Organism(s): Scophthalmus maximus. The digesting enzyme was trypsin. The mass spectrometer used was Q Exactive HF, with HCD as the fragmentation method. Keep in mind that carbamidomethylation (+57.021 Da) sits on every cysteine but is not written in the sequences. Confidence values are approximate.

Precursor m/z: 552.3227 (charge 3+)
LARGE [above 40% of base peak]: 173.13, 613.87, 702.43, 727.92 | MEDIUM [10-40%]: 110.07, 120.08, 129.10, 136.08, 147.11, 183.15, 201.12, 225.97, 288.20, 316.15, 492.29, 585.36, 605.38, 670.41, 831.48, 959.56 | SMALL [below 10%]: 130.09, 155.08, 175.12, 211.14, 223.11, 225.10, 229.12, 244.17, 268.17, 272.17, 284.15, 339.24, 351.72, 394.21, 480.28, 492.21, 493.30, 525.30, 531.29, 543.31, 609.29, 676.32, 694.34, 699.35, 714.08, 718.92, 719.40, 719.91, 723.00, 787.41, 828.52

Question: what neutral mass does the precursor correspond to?
That works out to 1653.946 Da: (m/z − 1.00728) × 3.

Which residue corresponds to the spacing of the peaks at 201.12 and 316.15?
The two peaks differ by 115.03; this matches aspartate (D), residue mass 115.03.

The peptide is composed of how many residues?
Its length is 15 residues.

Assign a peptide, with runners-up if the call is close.
SLDLGPLKEPLGFIR
Confidence: 0.99

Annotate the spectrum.
a2 (173.13) | y13++ (727.92) | y6 (702.43) | y11++ (613.87) | b2 (201.12) | Imm-F (120.08) | y12++ (670.41) | b3 (316.15) | y4 (492.29) | y7 (831.48) | y10++ (585.36) | y8 (959.56) | y5 (605.38) | internal PL-CO (183.15) | y2 (288.20) | y1 (175.12) | y13-NH3++ (719.40) | internal LD (229.12) | internal GP (155.08) | y6++ (351.72) | internal PLK (339.24) | y13-H2O++ (718.92) | internal LGP (268.17) | internal PL (211.14) | y8++ (480.28)